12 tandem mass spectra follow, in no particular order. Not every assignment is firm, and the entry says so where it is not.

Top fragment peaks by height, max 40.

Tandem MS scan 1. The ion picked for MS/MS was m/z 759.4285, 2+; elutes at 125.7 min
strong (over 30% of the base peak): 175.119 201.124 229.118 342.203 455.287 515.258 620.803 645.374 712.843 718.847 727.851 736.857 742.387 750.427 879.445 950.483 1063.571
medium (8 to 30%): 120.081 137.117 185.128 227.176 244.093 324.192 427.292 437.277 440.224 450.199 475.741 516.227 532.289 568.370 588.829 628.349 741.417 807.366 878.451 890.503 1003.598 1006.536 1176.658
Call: EVLLLAHNLPQN[Deamidated]R (prob. 80%) / EVLLLAHNLPQ[Deamidated]NR (prob. 20%)
Measured neutral mass: 1516.842 Da
Assigned peaks for the leading candidate: 175.12 = y1 | 515.26 = y4 | 628.35 = y5 | 742.39 = y6 | 879.45 = y7 | 440.22 = y7^2 | 950.48 = y8 | 475.74 = y8^2 | 1063.57 = y9 | 532.29 = y9^2 | 1176.66 = y10 | 588.83 = y10^2 | 645.37 = y11^2 | 229.12 = b2 | 342.20 = b3 | 455.29 = b4 | 568.37 = b5 | 890.50 = b8 | 1003.60 = b9 | 324.19 = b3-H2O | 437.28 = b4-H2O | 201.12 = a2 | 427.29 = a4 | 750.43 = precursor-H2O^2 | 185.13 = internal-LA | 227.18 = internal-LL | 244.09 = internal-QN[Deamidated]

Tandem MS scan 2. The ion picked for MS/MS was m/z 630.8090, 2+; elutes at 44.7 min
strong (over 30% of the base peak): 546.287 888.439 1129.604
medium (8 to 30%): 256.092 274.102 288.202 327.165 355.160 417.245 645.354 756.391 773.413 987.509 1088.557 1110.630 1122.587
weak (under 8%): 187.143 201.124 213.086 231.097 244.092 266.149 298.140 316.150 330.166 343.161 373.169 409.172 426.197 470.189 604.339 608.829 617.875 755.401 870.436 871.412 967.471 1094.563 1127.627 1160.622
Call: [Carbamyl]-ETVDQVEELR (prob. 99%)
Formula: C51H85N15O22; Precursor error: +3.2 ppm; Measured neutral mass: 1259.603 Da
Assigned peaks: 288.20 = y2 | 417.25 = y3 | 546.29 = y4 | 645.35 = y5 | 773.41 = y6 | 888.44 = y7 | 987.51 = y8 | 1088.56 = y9 | 274.10 = b2 | 373.17 = b3 | 755.40 = y6-H2O | 756.39 = y6-NH3 | 870.44 = y7-H2O | 871.41 = y7-NH3 | 256.09 = b2-H2O | 355.16 = b3-H2O | 470.19 = b4-H2O | 201.12 = internal-TV | 244.09 = internal-DQ | 298.14 = internal-TVD-H2O | 316.15 = internal-TVD | 343.16 = internal-VDQ

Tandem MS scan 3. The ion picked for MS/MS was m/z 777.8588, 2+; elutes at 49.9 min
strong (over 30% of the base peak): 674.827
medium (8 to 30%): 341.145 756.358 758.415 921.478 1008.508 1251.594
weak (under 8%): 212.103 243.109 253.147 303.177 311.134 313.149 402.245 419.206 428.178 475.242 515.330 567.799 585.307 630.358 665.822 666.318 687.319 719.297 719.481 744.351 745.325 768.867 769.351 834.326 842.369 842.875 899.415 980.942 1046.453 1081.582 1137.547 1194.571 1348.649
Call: [Carbamyl]-YPGGESYQDLVQR (prob. 99%)
Formula: C67H99N19O24; Precursor error: -5.1 ppm; Measured neutral mass: 1553.703 Da
Assigned peaks: 303.18 = y2 | 402.25 = y3 | 515.33 = y4 | 630.36 = y5 | 758.42 = y6 | 921.48 = y7 | 1008.51 = y8 | 1137.55 = y9 | 1194.57 = y10 | 1251.59 = y11 | 1348.65 = y12 | 674.83 = y12^2 | 665.82 = y12-H2O^2 | 666.32 = y12-NH3^2 | 769.35 = precursor-NH3^2 | 212.10 = internal-PGG | 341.15 = internal-PGGE | 428.18 = internal-PGGES

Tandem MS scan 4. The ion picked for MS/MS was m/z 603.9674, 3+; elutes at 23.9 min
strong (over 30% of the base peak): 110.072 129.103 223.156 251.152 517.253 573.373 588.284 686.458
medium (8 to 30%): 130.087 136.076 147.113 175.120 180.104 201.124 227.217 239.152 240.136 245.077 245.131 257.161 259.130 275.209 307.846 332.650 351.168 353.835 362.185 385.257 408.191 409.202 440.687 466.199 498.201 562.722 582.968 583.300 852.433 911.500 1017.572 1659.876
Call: HIEHM[Oxidation]ESDELGLQKK (prob. 99%)
Formula: C76H124N22O27S; Precursor error: +4.2 ppm; Measured neutral mass: 1808.880 Da
Assigned peaks: 147.11 = y1 | 275.21 = y2 | 573.37 = y5 | 686.46 = y6 | 1017.57 = y9 | 251.15 = b2 | 517.25 = b4 | 259.13 = b4^2 | 332.65 = b5^2 | 440.69 = b7^2 | 498.20 = b8^2 | 562.72 = b9^2 | 129.10 = y1-H2O | 130.09 = y1-NH3 | 385.26 = y3-H2O | 362.19 = b3-H2O | 223.16 = a2 | 245.08 = internal-DE | 257.16 = internal-QK | 110.07 = immonium H

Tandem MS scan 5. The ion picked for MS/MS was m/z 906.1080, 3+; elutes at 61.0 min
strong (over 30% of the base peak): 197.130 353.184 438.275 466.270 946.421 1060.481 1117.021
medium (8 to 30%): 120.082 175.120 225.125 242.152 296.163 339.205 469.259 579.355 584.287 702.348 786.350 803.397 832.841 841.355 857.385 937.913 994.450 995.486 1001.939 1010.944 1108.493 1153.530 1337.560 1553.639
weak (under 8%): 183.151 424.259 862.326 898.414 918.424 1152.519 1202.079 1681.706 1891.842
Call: [Acetyl]-TVAGIIVEPIQSEGGDNHASDDFFR (prob. 99%)
Formula: C118H178N32O42; Precursor error: +9.0 ppm; Measured neutral mass: 2715.302 Da
Assigned peaks: 175.12 = y1 | 469.26 = y3 | 584.29 = y4 | 786.35 = y6 | 857.39 = y7 | 994.45 = y8 | 1108.49 = y9 | 1337.56 = y12 | 1553.64 = y14 | 1681.71 = y15 | 841.36 = y15^2 | 1891.84 = y17 | 946.42 = y17^2 | 1010.94 = y18^2 | 1060.48 = y19^2 | 1117.02 = y20^2 | 1202.08 = y22^2 | 832.84 = y15-NH3^2 | 937.91 = y17-NH3^2 | 1001.94 = y18-H2O^2 | 225.13 = b2-H2O | 296.16 = b3-H2O | 353.18 = b4-H2O | 466.27 = b5-H2O | 579.36 = b6-H2O | 242.15 = internal-IQ | 339.21 = internal-PIQ | 120.08 = immonium F

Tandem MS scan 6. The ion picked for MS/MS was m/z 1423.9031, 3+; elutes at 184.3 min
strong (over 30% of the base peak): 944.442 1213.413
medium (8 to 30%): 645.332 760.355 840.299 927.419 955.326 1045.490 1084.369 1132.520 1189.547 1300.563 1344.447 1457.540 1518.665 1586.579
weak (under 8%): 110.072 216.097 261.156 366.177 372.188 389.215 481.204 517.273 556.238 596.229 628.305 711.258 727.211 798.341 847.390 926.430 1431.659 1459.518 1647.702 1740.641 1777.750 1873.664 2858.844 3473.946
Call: DLHDDDEDEEMLETADGESMNTEESNQGSTPSDQQQNK isolated at M+1 (prob. 80%) / DLHDDDEDEEMLETADGESMN[Deamidated]TEESNQGSTPSDQQQNK (prob. 10%)
Measured neutral mass: 4268.687 Da (M+1 peak)
Assigned peaks for the leading candidate: 261.16 = y2 | 389.22 = y3 | 517.27 = y4 | 645.33 = y5 | 760.36 = y6 | 847.39 = y7 | 944.44 = y8 | 1045.49 = y9 | 1132.52 = y10 | 1189.55 = y11 | 1431.66 = y13 | 1518.67 = y14 | 366.18 = b3 | 481.20 = b4 | 596.23 = b5 | 711.26 = b6 | 840.30 = b7 | 955.33 = b8 | 1084.37 = b9 | 1213.41 = b10 | 1344.45 = b11 | 1457.54 = b12 | 1586.58 = b13 | 372.19 = y3-NH3 | 628.31 = y5-NH3 | 926.43 = y8-H2O | 927.42 = y8-NH3 | 1300.56 = y12-NH3 | 1740.64 = b15-H2O | 216.10 = internal-NT | 556.24 = internal-PSDQQ | 110.07 = immonium H

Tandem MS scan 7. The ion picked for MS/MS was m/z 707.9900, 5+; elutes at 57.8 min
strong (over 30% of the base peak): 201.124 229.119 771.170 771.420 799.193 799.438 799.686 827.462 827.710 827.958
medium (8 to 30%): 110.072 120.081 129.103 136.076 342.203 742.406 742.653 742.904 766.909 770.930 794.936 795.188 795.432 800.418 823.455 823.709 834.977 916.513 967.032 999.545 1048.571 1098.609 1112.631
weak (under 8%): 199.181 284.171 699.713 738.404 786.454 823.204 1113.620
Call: DLILNPRSVAGGFVYTYKLVNNGEKLEFLHK isolated at M+1 (prob. 80%) / DLILN[Deamidated]PRSVAGGFVYTYKLVNNGEKLEFLHK (prob. 10%)
Measured neutral mass: 3534.914 Da (M+1 peak)
Assigned peaks for the leading candidate: 284.17 = y2 | 786.45 = y6 | 770.93 = y13^2 | 834.98 = y14^2 | 916.51 = y15^2 | 967.03 = y16^2 | 1048.57 = y17^2 | 229.12 = b2 | 342.20 = b3 | 129.10 = y1-H2O | 201.12 = a2 | 110.07 = immonium H | 120.08 = immonium F | 136.08 = immonium Y

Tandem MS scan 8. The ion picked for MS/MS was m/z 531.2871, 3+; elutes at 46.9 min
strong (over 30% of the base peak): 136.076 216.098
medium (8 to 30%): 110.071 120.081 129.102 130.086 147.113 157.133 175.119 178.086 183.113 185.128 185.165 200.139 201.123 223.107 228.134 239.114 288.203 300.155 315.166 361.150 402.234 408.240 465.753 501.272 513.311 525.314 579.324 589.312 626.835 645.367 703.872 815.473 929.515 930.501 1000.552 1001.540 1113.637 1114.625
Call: YSQVLAN[Deamidated]GLDNKLR (prob. 99%)
Formula: C69H114N20O23; Precursor error: +1.8 ppm; Measured neutral mass: 1590.839 Da
Assigned peaks: 175.12 = y1 | 288.20 = y2 | 645.37 = y5 | 815.47 = y7 | 408.24 = y7^2 | 930.50 = y8 | 465.75 = y8^2 | 1001.54 = y9 | 501.27 = y9^2 | 1114.63 = y10 | 200.14 = y3-NH3^2 | 513.31 = y4-NH3 | 361.15 = b3-H2O | 223.11 = a2 | 157.13 = internal-LA-CO | 185.13 = internal-LA | 216.10 = internal-SQ | 228.13 = internal-QV | 300.16 = internal-LAN[Deamidated] | 315.17 = internal-SQV | 136.08 = immonium Y

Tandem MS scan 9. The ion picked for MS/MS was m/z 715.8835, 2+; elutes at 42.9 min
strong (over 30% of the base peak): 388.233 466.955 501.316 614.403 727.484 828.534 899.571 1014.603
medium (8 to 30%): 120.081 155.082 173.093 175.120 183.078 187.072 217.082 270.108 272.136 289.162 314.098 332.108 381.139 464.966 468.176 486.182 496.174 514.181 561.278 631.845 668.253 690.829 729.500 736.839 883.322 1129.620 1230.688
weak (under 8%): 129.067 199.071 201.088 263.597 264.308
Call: Q[Deamidated]ATDDATLLIVNR (prob. 95%)
Formula: C60H103N17O23; Precursor error: +7.8 ppm; Measured neutral mass: 1429.752 Da
Assigned peaks: 175.12 = y1 | 289.16 = y2 | 388.23 = y3 | 501.32 = y4 | 614.40 = y5 | 727.48 = y6 | 828.53 = y7 | 899.57 = y8 | 1014.60 = y9 | 1129.62 = y10 | 1230.69 = y11 | 201.09 = b2 | 272.14 = y2-NH3 | 183.08 = b2-H2O | 514.18 = b5-H2O | 173.09 = a2 | 187.07 = internal-DA | 199.07 = internal-TD-H2O | 217.08 = internal-TD | 314.10 = internal-TDD-H2O | 332.11 = internal-TDD

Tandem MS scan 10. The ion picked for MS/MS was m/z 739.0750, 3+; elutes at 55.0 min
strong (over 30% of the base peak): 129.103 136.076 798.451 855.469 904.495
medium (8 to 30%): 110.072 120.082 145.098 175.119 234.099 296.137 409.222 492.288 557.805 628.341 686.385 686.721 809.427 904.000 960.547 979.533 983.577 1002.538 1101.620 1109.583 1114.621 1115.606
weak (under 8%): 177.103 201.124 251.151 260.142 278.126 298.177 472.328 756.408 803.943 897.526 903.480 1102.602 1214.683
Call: GTHLSLFFVVMKGPNDALLR (prob. 99%)
Formula: C102H163N27O26S; Precursor error: +2.2 ppm; Measured neutral mass: 2214.203 Da
Assigned peaks: 175.12 = y1 | 472.33 = y4 | 798.45 = y7 | 855.47 = y8 | 983.58 = y9 | 492.29 = y9^2 | 1114.62 = y10 | 557.81 = y10^2 | 803.94 = y14^2 | 904.00 = y16^2 | 960.55 = y17^2 | 686.39 = y18^3 | 296.14 = b3 | 409.22 = b4 | 756.41 = b7 | 903.48 = b8 | 1002.54 = b9 | 1101.62 = b10 | 278.13 = b3-H2O | 201.12 = internal-LS | 251.15 = internal-HL | 260.14 = internal-MK | 110.07 = immonium H | 120.08 = immonium F | 686.72 = y18^3 isotope | 904.50 = y16^2 isotope

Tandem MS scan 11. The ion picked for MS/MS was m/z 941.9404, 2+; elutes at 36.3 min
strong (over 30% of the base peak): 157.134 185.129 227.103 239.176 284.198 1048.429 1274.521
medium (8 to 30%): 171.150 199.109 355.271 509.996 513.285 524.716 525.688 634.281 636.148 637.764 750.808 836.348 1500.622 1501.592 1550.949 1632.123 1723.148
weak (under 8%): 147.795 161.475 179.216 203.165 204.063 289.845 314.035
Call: ALVVPEPEPDSDSN[Deamidated]QER (prob. 50%) / ALVVPEPEPDSDSNQ[Deamidated]ER (prob. 40%)
Measured neutral mass: 1881.866 Da
Assigned peaks for the leading candidate: 634.28 = y5 | 836.35 = y7 | 1048.43 = y9 | 524.72 = y9^2 | 1274.52 = y11 | 637.76 = y11^2 | 1500.62 = y13 | 750.81 = y13^2 | 185.13 = b2 | 284.20 = b3 | 157.13 = a2 | 199.11 = internal-PE-CO | 227.10 = internal-PE

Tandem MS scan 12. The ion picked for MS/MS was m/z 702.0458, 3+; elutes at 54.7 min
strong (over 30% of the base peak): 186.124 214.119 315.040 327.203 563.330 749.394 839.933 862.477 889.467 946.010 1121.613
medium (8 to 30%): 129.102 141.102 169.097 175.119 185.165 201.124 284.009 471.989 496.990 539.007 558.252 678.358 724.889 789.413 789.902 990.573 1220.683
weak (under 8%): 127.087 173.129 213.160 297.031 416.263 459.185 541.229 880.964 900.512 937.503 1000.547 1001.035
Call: NVLVTENNVMKIADFGLAR (prob. 99%)
Formula: C92H154N26O28S; Precursor error: +0.4 ppm; Measured neutral mass: 2103.116 Da
Assigned peaks: 175.12 = y1 | 416.26 = y4 | 563.33 = y5 | 678.36 = y6 | 749.39 = y7 | 862.48 = y8 | 990.57 = y9 | 1121.61 = y10 | 1220.68 = y11 | 724.89 = y13^2 | 789.41 = y14^2 | 839.93 = y15^2 | 889.47 = y16^2 | 946.01 = y17^2 | 214.12 = b2 | 327.20 = b3 | 937.50 = y17-NH3^2 | 186.12 = a2 | 173.13 = internal-VT-CO | 185.17 = internal-VL-CO | 201.12 = internal-VT | 213.16 = internal-VL | 459.19 = internal-TENN

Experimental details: The biological source of the sample is Homo sapiens. Digested with trypsin. Which fragmentation method? HCD.